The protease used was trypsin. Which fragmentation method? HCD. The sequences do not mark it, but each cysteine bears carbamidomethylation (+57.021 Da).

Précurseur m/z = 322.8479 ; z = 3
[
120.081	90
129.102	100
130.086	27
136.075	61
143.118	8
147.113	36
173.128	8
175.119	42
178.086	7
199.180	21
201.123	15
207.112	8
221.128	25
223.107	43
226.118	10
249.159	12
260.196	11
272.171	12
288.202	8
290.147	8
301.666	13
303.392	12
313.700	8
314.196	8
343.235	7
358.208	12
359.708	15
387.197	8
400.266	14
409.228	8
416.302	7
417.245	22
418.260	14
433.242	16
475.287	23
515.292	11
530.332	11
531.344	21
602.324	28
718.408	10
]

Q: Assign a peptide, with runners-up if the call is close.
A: TFDKSQLK (high, 99%)

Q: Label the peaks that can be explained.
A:
y1	147.113
y2	260.196
y4	475.287
y6	718.408
y6²⁺	359.708
y7²⁺	433.242
y1-H2O	129.102
y1-NH3	130.086
a2	221.128
F immonium	120.081